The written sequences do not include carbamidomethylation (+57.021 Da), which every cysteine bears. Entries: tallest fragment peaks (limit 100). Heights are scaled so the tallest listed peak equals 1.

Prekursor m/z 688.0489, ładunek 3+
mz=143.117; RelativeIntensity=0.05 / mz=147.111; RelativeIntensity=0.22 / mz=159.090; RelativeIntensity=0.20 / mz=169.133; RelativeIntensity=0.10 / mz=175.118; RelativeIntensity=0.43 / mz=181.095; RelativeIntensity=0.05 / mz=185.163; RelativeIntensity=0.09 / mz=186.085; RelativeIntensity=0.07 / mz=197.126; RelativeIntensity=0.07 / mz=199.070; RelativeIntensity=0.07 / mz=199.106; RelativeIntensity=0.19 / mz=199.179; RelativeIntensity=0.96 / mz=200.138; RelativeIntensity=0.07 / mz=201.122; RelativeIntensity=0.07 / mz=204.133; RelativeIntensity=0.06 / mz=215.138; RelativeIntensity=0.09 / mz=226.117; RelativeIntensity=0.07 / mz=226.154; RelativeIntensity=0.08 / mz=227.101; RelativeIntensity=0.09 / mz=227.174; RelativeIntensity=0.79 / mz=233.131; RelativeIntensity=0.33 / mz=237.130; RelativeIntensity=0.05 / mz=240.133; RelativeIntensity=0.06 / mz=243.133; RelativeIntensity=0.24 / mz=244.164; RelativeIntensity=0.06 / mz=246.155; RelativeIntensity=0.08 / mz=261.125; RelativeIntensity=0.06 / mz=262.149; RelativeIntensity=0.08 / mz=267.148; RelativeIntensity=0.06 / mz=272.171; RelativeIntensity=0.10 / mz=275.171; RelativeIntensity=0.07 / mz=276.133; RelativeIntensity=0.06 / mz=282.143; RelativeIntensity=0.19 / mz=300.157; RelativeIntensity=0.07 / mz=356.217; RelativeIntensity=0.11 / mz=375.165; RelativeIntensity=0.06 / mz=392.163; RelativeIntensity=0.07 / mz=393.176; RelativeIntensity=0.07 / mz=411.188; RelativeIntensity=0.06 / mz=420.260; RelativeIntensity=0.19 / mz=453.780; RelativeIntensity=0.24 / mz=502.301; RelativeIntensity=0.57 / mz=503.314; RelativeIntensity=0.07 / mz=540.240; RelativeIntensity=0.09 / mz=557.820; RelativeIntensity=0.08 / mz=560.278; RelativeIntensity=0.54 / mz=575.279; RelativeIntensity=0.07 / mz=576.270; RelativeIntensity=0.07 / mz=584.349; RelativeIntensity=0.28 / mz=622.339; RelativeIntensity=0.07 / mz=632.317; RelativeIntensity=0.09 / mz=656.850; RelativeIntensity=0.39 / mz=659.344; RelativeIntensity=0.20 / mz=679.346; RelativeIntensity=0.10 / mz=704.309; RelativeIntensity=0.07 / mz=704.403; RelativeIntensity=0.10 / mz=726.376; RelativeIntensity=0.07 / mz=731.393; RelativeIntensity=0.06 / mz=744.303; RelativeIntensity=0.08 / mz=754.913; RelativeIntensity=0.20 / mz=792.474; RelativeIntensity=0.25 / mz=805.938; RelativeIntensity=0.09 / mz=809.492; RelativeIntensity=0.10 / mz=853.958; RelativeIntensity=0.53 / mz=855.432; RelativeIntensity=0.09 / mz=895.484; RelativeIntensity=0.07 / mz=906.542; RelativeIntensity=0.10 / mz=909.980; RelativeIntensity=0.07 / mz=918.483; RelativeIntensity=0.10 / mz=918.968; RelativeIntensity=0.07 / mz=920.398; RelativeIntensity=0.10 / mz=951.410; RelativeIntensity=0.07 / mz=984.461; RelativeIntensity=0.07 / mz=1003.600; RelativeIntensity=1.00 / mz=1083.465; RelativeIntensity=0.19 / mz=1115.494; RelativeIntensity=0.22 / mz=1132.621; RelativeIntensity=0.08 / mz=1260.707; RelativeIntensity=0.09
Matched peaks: [(147.11, "y1+"), (244.16, "y2+"), (584.35, "y5+"), (809.49, "y7+"), (906.54, "y8+"), (453.78, "y8++"), (1003.60, "y9+"), (502.30, "y9++"), (1132.62, "y10+"), (1260.71, "y11+"), (704.40, "y12++"), (754.91, "y13++"), (853.96, "y15++"), (918.48, "y16++"), (227.17, "b2+"), (356.22, "b3+"), (909.98, "b16++"), (226.15, "y2-H2O+"), (792.47, "y7-NH3+"), (557.82, "y10-H2O++"), (622.34, "y11-NH3++"), (731.39, "b13-NH3++"), (199.18, "a2+"), (181.10, "internal-PT-H2O"), (199.11, "internal-PT"), (215.14, "internal-LE-CO"), (227.10, "internal-EP"), (243.13, "internal-LE"), (276.13, "internal-FQ"), (420.26, "internal-PPPK"), (575.28, "internal-PTTFQ")]
Possible peptides:
1) ILEPTTFQEPPPKPSRPK 99%
Molecular formula: C95H152N24O27
Calculated monoisotopic mass: 2061.1259 Da
Intensity explained: 56%
Bonds covered: 12 of 17
Protein match: Protein-tyrosine kinase 2-beta (Ptk2b, Q9QVP9)
Location: 704-721
Precursor neutral mass: 2061.125 Da
Order taken from the database: P4-T5, P12-K13, P14-R16

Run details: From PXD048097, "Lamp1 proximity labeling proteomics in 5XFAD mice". The sample was prepared from Mus musculus. Protein cleavage by trypsin. Fragmentation: HCD; instrument: Q Exactive.